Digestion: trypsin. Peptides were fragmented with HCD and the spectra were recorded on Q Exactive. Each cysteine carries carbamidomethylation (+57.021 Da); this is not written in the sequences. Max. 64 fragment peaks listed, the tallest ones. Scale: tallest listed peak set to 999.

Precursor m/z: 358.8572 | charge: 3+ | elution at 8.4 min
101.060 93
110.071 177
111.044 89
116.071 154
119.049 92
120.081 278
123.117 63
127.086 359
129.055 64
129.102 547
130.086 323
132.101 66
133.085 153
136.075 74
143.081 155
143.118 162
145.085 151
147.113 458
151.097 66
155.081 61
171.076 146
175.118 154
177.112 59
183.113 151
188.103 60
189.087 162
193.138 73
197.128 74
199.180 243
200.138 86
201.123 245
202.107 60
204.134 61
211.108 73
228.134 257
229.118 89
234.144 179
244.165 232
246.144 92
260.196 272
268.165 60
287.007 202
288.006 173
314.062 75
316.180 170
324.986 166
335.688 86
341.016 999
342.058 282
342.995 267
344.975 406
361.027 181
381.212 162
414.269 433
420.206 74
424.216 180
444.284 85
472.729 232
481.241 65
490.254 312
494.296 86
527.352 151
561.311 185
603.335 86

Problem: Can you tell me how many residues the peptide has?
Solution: Peptide length = 9 residues.

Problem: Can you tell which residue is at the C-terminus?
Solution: Lysine, K.

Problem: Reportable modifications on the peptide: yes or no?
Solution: No, nothing to report.

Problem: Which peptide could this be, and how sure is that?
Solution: LNTDHIFSK 0.99

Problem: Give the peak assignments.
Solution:
m/z 147.11: y1
m/z 234.14: y2
m/z 381.21: y3
m/z 494.30: y4
m/z 316.18: y5 2+
m/z 424.22: y7 2+
m/z 481.24: y8 2+
m/z 228.13: b2
m/z 129.10: y1-H2O
m/z 130.09: y1-NH3
m/z 472.73: y8-NH3 2+
m/z 211.11: b2-NH3
m/z 200.14: a2
m/z 110.07: immonium H
m/z 120.08: immonium F

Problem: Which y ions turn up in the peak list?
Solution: y1, y2, y3, y4, y5, y7 and y8.

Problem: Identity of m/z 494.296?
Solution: Identity of m/z 494.296: y4 - the last 4 residues (IFSK), charge 1+.

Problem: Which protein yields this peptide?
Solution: Dynein heavy chain, cytoplasmic (dhcA, P34036, Dictyostelium discoideum), residues 734 to 742.